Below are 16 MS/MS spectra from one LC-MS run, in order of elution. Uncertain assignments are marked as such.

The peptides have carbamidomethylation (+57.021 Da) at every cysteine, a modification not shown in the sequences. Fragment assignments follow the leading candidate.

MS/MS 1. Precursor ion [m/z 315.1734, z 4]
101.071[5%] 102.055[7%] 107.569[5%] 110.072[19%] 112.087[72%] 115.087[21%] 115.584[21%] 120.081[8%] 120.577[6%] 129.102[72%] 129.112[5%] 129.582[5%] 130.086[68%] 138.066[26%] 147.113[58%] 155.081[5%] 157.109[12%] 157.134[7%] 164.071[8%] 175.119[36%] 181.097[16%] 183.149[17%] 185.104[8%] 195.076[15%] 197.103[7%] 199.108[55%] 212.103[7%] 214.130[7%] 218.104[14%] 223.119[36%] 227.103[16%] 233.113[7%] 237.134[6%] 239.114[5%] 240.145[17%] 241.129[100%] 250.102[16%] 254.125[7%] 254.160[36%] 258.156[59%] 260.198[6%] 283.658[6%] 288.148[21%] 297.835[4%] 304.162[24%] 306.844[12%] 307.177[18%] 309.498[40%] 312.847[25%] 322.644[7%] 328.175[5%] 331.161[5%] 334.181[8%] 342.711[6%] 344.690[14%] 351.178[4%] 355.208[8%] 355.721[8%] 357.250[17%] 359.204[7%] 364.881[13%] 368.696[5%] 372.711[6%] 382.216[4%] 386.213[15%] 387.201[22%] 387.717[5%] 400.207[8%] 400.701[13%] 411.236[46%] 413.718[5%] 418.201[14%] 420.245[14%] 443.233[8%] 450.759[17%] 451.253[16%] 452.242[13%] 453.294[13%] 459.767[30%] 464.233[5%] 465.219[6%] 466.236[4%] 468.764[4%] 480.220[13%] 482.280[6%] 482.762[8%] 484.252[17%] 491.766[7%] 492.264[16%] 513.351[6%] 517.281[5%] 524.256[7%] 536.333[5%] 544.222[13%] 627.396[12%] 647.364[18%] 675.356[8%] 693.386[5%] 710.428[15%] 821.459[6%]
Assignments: 241.129 (b2-NH3), 112.087 (imm R-NH3), 258.156 (b2), 254.160 (b5-H2O++), 175.119 (y1), 304.162 (y2), 240.145 (b2-H2O), 386.213 (y9+++), 452.242 (y7++), 157.109 (y1-H2O), 443.233 (y7-H2O++), 334.181 (y8+++), 355.208 (b3), 491.766 (y8-H2O++), 102.055 (imm E), 120.577 (b2-H2O++), 129.582 (b2++), 129.112 (imm R), 693.386 (b6-H2O), 413.718 (b7++), 468.764 (b8-H2O++)
Candidate sequences:
1) TRPGIWDKER (prob. 0.35)

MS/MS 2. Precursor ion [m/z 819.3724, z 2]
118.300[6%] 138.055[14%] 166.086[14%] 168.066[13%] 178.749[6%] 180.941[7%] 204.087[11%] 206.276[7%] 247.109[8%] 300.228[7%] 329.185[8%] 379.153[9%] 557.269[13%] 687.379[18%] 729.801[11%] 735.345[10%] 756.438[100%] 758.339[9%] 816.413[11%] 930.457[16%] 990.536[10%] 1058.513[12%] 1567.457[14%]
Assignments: none
Candidate sequences: no reliable match

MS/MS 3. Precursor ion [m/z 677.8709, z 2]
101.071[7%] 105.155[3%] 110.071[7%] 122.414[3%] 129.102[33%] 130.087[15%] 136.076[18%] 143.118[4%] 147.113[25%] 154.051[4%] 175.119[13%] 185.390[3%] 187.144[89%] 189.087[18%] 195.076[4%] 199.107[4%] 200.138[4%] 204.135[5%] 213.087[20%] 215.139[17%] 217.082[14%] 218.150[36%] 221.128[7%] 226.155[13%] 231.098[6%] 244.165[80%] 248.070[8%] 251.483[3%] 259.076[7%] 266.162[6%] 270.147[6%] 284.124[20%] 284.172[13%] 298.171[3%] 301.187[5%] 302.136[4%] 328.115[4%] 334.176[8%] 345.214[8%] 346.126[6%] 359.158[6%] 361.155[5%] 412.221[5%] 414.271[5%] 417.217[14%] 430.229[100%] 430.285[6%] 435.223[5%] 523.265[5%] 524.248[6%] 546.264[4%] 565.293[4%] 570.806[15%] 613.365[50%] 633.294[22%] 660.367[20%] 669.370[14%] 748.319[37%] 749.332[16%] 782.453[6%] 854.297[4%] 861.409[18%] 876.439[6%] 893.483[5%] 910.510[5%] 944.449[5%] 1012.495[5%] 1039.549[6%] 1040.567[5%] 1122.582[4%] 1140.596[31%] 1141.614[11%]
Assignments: 187.144 (a2), 129.102 (y1-H2O), 1140.596 (y9), 147.113 (y1), 215.139 (b2), 570.806 (y9++), 130.087 (y1-NH3), 669.370 (y5), 284.172 (y2), 101.071 (imm Q), 110.071 (imm H), 266.162 (y2-H2O), 524.248 (y4-NH3), 1039.549 (y8), 782.453 (y6), 359.158 (internal TEQ), 523.265 (y4-H2O), 910.510 (y7), 893.483 (y7-NH3), 1122.582 (y9-H2O)
Candidate sequences:
1) TITEQLKQEHK (prob. 0.99)
Modifications: none
Share of listed intensity explained: 32%
Order taken from the database: T1-I2, K7-E9

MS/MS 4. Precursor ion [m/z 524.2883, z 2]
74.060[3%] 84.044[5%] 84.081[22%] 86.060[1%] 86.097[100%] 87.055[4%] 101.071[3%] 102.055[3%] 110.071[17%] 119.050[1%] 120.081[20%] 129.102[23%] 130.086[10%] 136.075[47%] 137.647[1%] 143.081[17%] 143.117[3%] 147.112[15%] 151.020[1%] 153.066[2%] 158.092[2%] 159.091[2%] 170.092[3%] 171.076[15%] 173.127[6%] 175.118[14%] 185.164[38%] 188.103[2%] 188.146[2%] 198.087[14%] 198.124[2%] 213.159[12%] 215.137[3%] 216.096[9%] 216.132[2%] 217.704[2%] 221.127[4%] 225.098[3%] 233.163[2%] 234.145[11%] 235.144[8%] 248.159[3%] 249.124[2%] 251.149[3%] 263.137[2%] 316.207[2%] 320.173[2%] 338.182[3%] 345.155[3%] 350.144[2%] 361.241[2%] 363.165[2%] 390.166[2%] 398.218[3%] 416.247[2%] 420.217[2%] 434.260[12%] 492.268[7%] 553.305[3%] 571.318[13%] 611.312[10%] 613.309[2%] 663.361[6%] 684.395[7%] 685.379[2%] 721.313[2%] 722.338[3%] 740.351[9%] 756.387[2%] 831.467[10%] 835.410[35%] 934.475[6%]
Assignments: none
Candidate sequences: no reliable match

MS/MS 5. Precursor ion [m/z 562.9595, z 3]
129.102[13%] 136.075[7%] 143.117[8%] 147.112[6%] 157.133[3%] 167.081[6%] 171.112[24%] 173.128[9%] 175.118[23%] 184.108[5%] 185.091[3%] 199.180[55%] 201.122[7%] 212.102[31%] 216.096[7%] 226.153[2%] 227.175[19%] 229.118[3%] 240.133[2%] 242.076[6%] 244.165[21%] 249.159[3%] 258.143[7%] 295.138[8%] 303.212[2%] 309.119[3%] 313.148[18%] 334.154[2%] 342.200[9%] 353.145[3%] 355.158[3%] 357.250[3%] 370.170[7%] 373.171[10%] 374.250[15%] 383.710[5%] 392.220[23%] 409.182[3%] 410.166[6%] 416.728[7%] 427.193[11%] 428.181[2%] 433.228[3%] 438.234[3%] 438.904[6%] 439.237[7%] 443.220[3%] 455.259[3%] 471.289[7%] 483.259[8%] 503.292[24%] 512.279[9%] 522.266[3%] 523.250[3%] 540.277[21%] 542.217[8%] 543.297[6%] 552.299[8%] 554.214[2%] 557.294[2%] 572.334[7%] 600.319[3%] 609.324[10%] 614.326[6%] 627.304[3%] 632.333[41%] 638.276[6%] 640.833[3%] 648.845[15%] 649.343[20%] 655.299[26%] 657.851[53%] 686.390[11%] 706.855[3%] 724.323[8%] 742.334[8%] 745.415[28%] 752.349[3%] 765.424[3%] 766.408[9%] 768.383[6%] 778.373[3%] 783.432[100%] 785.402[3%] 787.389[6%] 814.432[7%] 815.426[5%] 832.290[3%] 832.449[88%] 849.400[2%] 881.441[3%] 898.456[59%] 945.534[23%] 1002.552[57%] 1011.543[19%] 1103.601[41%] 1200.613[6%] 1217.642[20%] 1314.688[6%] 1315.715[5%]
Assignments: none
Candidate sequences: unidentified
Several fragments fit a peptide of similar m/z: ILDPNTNLPK, charge 2, m/z 562.82; its peaks: 147.112 (y1), 227.175 (b2), 244.165 (y2), 342.200 (b3), 357.250 (y3), 471.289 (y4), 768.383 (b7), 783.432 (y7), 1011.543 (y9)

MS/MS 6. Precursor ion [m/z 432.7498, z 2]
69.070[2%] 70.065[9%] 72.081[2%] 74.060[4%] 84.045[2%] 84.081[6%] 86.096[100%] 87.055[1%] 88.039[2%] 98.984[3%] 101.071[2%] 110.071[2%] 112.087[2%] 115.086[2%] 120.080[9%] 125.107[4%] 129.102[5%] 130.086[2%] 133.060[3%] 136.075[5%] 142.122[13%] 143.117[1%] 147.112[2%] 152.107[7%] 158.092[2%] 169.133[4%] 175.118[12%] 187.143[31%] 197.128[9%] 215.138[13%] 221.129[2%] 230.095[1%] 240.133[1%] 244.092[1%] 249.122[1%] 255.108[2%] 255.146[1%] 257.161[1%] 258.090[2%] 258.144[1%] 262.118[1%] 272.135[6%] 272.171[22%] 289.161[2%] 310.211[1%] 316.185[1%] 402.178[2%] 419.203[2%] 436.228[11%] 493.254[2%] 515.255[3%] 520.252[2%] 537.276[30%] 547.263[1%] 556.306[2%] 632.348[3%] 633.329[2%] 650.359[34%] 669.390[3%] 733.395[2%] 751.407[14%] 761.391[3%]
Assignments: none
Candidate sequences: unidentified

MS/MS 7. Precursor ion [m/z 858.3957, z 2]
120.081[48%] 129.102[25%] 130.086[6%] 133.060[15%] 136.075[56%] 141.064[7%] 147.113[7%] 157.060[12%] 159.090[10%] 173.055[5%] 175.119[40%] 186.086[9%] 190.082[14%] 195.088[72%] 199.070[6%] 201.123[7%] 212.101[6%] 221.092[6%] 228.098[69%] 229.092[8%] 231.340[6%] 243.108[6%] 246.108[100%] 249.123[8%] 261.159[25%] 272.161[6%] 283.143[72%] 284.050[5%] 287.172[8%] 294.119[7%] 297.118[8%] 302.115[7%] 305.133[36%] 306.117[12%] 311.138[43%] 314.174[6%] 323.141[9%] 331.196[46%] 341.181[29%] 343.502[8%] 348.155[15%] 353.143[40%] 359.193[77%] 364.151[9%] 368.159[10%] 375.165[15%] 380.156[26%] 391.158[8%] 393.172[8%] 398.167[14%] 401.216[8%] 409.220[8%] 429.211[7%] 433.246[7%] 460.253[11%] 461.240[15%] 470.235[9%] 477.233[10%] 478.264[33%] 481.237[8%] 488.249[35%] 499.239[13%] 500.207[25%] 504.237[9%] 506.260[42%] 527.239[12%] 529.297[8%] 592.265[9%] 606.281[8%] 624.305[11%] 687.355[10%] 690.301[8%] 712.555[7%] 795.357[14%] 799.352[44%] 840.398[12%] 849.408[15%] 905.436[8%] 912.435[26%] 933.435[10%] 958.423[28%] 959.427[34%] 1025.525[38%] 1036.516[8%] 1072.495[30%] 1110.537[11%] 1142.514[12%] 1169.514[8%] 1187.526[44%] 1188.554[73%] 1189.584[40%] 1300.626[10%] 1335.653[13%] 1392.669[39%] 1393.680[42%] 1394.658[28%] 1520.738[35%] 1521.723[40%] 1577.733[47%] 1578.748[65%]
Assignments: none
Candidate sequences: no reliable match
Several fragments fit a peptide of similar m/z: HGQGFYLLSSSEYAR, charge 2, m/z 857.91; its peaks: 175.119 (y1), 195.088 (b2), 409.220 (y3), 527.239 (b5), 690.301 (b6), 1025.525 (y9), 1335.653 (y11), 1520.738 (y13)

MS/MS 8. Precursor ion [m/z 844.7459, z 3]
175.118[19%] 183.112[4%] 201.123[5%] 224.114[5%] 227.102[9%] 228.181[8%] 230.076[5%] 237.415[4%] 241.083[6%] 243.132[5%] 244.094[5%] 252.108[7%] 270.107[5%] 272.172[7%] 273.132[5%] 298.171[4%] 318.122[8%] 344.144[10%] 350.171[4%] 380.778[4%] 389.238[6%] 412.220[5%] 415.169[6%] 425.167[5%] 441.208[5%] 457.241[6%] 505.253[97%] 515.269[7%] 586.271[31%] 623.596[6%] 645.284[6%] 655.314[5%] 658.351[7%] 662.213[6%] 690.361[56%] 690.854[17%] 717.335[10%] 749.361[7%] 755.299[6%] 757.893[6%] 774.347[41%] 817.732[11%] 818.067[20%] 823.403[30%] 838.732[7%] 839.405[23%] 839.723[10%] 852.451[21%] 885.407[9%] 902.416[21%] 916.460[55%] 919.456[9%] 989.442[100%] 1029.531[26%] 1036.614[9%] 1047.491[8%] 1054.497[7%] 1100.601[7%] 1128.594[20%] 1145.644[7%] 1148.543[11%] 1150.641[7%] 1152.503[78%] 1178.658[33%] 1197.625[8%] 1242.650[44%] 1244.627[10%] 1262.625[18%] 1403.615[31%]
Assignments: none
Candidate sequences: none found

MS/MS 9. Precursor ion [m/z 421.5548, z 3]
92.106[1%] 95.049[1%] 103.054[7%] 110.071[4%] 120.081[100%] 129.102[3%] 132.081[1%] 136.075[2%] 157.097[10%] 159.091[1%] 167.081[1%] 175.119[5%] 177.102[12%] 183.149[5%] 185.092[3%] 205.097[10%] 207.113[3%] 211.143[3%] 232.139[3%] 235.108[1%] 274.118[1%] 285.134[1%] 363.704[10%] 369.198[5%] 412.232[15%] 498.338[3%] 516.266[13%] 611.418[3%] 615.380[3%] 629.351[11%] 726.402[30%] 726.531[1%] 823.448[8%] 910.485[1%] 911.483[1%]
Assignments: 120.081 (imm F), 726.402 (y6), 412.232 (y7++), 516.266 (y4), 177.102 (a2), 629.351 (y5), 205.097 (b2), 363.704 (y6++), 157.097 (internal SP-CO), 823.448 (y7), 175.119 (y1), 369.198 (y3), 183.149 (internal PL-CO), 110.071 (imm H), 185.092 (internal SP), 207.113 (internal FS-CO), 211.143 (internal PL), 232.139 (y2), 911.483 (y8 isotope), 235.108 (internal FS), 285.134 (internal FH), 167.081 (internal SP-H2O), 910.485 (y8)
Candidate sequences:
1) FGFSPPLFHGR at M+1 (prob. 0.90)
Modifications: none
Share of listed intensity explained: 90%
Order taken from the database: F1-G2

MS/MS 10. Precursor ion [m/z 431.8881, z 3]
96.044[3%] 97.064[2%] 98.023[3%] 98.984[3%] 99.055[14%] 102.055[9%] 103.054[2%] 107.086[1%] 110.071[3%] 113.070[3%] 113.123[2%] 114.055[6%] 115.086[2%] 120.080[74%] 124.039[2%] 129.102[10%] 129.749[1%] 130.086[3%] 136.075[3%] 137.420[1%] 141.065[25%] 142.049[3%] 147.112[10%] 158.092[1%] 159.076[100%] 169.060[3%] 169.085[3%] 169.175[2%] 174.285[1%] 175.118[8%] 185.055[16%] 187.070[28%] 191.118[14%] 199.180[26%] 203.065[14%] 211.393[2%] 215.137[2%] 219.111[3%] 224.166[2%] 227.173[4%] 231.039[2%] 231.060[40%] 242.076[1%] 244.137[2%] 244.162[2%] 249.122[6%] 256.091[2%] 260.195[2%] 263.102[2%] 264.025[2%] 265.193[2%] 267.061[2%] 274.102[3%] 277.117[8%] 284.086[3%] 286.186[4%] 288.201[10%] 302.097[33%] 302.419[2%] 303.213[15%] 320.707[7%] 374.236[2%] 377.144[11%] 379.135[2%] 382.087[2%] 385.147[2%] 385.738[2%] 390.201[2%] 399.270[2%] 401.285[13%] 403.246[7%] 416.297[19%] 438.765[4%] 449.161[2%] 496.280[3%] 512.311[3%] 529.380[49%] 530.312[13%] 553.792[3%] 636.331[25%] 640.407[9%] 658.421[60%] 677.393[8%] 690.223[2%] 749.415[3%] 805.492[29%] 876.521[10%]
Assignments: 159.076 (a2), 120.080 (imm F), 658.421 (y5), 529.380 (y4), 231.060 (internal DD), 302.097 (b3), 805.492 (y6), 187.070 (b2), 199.180 (internal LI-CO), 416.297 (y3), 303.213 (y2), 191.118 (internal AF-CO), 203.065 (internal DD-CO), 129.102 (y1-H2O), 147.112 (y1), 876.521 (y7), 102.055 (imm E), 640.407 (y5-H2O), 277.117 (internal FE), 403.246 (y6++), 320.707 (y5-H2O++), 249.122 (internal FE-CO), 227.173 (internal LI), 286.186 (y2-NH3), 438.765 (y7++), 130.086 (y1-NH3), 553.792 (y9++), 274.102 (a3), 219.111 (internal AF), 496.280 (y8++), 169.060 (b2-H2O), 284.086 (b3-H2O), 265.193 (y4++), 399.270 (y3-NH3), 449.161 (internal DDAF), 390.201 (internal FEL)
Candidate sequences:
1) DADDAFELIRK at M+1 (prob. 0.90)
Modifications: none
Share of listed intensity explained: 73%
Order taken from the database: D1-A2

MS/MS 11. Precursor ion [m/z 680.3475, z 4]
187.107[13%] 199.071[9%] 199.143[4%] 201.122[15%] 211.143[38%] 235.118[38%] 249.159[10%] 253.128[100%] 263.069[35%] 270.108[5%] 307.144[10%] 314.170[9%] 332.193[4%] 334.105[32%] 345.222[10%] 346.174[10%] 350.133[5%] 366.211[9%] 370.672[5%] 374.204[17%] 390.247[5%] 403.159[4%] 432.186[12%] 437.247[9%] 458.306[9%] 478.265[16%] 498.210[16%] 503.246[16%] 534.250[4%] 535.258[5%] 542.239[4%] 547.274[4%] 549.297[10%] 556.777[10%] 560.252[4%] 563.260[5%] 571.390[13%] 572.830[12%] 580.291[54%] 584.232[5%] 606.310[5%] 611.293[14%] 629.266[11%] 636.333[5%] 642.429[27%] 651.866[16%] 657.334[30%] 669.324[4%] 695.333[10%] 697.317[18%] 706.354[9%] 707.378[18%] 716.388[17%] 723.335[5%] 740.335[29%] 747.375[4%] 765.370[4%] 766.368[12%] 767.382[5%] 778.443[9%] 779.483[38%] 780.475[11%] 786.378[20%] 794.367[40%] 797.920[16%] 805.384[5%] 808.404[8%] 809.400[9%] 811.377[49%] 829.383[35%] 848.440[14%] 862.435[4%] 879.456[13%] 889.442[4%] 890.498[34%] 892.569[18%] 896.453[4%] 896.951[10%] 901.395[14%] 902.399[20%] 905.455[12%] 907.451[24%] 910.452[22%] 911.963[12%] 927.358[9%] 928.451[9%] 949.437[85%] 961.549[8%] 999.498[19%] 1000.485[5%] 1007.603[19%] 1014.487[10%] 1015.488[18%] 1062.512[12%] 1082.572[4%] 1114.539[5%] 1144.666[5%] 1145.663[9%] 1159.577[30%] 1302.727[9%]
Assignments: none
Candidate sequences: unassigned

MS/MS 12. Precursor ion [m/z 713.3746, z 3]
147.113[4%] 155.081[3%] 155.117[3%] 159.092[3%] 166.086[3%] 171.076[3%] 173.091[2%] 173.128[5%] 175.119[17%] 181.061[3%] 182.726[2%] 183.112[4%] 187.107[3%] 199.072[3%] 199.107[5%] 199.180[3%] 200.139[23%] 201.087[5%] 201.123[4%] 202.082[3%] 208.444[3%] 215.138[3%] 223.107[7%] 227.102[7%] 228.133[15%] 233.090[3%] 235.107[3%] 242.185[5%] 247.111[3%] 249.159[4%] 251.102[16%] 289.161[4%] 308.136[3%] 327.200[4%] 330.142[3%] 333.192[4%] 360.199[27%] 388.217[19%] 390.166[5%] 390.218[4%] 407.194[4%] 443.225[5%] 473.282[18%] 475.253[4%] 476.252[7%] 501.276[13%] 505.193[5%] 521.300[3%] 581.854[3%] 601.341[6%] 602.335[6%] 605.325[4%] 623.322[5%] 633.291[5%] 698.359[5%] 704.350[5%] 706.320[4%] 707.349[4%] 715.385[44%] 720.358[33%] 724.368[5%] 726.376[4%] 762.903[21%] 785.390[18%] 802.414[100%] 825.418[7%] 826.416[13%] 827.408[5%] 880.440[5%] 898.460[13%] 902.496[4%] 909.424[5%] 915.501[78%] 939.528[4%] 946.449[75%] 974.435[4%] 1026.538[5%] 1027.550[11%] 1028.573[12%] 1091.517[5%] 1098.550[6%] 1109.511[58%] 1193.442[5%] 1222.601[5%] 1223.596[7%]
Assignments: none
Candidate sequences: no confident match

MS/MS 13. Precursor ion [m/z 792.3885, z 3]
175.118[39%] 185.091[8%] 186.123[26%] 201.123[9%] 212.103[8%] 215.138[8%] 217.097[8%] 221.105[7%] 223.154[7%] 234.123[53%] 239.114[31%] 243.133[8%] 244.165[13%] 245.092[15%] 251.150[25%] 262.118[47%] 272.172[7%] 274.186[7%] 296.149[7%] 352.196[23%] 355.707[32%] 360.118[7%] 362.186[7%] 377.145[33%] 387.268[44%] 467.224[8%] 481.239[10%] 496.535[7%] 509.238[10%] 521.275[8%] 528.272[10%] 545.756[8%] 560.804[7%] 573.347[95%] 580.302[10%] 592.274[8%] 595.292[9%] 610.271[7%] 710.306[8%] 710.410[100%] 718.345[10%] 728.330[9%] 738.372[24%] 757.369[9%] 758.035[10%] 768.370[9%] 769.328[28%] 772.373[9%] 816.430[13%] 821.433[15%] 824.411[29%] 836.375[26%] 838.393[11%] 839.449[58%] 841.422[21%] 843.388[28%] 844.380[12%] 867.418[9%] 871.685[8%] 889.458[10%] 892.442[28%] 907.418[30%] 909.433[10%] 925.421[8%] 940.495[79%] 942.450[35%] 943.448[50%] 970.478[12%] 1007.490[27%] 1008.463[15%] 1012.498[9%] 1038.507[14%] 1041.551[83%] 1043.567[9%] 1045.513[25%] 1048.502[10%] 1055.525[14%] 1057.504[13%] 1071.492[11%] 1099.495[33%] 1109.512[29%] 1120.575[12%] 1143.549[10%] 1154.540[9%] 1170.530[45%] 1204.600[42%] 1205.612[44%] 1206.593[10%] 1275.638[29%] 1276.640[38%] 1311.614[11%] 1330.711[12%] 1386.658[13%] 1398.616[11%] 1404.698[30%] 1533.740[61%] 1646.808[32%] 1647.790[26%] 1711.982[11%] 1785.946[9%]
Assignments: none
Candidate sequences: unidentified

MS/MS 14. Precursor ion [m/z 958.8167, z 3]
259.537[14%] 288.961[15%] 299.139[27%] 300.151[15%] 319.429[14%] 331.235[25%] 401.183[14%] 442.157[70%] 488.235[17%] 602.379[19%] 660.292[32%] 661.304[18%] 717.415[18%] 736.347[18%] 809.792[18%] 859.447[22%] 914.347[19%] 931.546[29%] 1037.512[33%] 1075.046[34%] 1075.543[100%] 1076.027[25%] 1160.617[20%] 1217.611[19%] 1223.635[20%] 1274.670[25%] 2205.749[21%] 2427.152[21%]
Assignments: none
Candidate sequences: unassigned

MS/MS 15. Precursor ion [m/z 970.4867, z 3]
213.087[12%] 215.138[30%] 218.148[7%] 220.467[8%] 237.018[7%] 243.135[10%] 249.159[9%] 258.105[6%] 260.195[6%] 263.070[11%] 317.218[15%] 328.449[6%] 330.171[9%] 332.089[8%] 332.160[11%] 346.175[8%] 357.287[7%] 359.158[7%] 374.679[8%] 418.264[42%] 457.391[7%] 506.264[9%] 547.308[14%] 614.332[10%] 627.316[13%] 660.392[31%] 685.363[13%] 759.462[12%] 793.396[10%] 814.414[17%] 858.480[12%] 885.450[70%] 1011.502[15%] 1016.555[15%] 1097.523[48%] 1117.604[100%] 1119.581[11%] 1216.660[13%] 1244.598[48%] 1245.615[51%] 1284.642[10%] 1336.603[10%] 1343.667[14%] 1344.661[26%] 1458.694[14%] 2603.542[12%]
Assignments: none
Candidate sequences: no reliable match

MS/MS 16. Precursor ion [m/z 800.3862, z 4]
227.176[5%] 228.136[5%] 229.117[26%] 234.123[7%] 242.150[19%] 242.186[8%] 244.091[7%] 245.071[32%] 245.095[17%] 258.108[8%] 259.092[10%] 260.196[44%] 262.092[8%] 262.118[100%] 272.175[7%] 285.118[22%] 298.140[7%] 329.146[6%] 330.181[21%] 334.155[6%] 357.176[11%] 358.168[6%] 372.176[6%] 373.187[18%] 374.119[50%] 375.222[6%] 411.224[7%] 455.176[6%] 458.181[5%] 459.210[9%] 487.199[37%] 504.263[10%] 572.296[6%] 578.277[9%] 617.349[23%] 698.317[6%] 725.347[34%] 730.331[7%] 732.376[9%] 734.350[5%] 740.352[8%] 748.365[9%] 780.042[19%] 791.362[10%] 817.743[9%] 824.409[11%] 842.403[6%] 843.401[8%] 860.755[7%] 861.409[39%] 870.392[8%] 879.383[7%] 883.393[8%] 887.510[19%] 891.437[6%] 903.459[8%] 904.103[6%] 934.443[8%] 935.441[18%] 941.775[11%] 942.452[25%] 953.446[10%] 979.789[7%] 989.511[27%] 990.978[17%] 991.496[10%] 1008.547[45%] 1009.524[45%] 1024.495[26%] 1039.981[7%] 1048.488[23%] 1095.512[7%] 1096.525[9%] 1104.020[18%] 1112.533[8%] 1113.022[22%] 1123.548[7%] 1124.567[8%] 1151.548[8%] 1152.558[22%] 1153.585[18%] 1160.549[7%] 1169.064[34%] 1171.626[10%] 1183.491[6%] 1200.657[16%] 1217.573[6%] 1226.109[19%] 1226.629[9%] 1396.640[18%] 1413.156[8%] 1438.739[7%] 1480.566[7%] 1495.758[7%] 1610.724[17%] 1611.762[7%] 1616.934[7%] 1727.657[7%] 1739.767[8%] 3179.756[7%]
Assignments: none
Candidate sequences: unknown

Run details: Derived from Mytilus edulis. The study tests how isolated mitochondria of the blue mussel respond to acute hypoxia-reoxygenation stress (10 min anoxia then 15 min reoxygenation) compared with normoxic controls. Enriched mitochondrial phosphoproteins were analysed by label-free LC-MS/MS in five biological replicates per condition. Conditions of this sample: material: digestive gland mitochondria; extract: phosphoprotein enrichment; treatment: hypoxia-reoxygenation (10 min anoxia, 15 min reoxygenation). Protein digestion was performed with trypsin. The peptides were measured on Q Exactive.